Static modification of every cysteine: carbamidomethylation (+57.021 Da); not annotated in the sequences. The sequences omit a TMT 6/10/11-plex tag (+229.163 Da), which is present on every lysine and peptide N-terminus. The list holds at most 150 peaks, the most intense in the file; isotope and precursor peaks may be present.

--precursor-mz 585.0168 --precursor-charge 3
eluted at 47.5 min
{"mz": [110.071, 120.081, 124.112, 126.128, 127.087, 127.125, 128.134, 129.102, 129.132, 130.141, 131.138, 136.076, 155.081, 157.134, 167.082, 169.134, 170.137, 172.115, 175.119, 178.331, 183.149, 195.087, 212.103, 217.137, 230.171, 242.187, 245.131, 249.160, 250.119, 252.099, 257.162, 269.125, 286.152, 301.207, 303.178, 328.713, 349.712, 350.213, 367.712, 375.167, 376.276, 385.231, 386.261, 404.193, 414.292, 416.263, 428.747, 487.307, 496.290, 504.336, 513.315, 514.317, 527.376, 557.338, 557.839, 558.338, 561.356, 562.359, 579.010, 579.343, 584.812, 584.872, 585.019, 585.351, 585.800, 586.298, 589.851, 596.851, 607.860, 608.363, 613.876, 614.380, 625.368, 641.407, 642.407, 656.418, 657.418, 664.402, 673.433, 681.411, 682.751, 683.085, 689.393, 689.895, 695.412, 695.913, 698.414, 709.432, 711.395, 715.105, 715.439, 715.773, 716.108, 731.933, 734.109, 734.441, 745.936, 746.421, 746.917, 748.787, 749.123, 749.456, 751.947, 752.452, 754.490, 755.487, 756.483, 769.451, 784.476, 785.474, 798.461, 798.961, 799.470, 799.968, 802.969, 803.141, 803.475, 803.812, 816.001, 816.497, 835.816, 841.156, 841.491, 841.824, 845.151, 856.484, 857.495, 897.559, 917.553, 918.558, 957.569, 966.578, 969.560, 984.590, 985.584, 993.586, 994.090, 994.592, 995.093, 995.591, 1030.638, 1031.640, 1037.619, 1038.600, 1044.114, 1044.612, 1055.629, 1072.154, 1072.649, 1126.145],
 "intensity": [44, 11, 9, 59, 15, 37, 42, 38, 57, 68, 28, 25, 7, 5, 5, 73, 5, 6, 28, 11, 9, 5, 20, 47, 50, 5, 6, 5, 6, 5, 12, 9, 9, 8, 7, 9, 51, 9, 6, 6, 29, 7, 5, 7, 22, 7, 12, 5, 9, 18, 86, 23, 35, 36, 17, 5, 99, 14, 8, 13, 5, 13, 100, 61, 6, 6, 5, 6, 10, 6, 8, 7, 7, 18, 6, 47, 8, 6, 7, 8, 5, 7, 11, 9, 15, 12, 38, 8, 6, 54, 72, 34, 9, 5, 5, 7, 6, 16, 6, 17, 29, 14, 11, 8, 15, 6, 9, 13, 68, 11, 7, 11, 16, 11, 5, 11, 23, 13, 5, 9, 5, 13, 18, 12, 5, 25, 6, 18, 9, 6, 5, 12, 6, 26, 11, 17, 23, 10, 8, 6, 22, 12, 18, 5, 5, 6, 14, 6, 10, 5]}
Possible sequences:
- AILEQISAHGQK - 0.99
Modifications: only the fixed ones
Explained intensity: 46%
Backbone bonds with an ion: 11 of 11
Protein: Protein FAM83H (FAM83H, Q6ZRV2)
Residues: 1042-1053
Species: Homo sapiens
Stretches of unproven order: none
Peak assignments: 110.071 [imm(H)]; 126.128 [reporter]; 127.125 [reporter]; 128.134 [reporter]; 129.132 [reporter]; 130.141 [reporter]; 131.138 [reporter]; 230.171 [cleaved tag]; 301.207 [b1]; 349.712 [y4++]; 350.213 [y4++ iso1]; 376.276 [y1]; 385.231 [y5++]; 414.292 [b2]; 428.747 [y6++]; 487.307 [y2-NH3]; 504.336 [y2]; 527.376 [b3]; 561.356 [y3]; 562.359 [y3 iso1]; 579.010 [prec-H2O+++]; 579.343 [prec-NH3+++]; 585.019 [prec+++]; 585.351 [prec+++ iso1]; 596.851 [b9++]; 656.418 [b4]; 657.418 [b4 iso1]; 689.393 [b11++]; 689.895 [b11++ iso1]; 698.414 [y4]; 756.483 [a5]; 769.451 [y5]; 784.476 [b5]; 785.474 [b5 iso1]; 856.484 [y6]; 897.559 [b6]; 966.578 [b7-H2O]; 969.560 [y7]; 984.590 [b7]; 1037.619 [b8-H2O]; 1038.600 [b8-NH3]; 1055.629 [b8]

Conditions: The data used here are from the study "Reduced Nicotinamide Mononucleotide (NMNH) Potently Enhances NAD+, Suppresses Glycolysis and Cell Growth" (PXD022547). The sample was taken from Homo sapiens. Sample details: material: cultured cells. Enzyme: trypsin. Instrument and fragmentation method: Orbitrap Fusion Lumos, HCD.